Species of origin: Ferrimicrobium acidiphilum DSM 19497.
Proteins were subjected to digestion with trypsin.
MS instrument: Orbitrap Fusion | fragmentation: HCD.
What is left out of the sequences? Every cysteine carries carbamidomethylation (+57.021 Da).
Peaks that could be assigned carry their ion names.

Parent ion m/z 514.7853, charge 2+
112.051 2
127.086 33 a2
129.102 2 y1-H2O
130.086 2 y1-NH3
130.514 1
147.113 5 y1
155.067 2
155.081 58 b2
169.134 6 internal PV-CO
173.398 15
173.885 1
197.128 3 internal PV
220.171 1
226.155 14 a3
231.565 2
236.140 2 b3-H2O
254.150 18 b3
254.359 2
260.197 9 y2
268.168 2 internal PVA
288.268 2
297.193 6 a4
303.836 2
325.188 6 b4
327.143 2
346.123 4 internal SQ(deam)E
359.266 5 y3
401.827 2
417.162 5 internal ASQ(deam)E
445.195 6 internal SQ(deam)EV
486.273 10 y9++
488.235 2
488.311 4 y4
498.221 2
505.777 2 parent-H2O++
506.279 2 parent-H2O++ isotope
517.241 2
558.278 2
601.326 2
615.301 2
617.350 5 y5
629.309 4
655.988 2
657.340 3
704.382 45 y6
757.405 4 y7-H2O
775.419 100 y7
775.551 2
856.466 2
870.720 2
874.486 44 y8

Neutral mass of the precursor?
Taking the proton mass 1.00728 off the m/z and then multiplying by 2 gives 1027.556 Da.

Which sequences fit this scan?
{"GPVASQ(deam)EVIK": "99%"}

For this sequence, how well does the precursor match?
The expected m/z is 514.7848, making the error +1.0 ppm.

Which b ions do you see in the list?
b2, b3 and b4.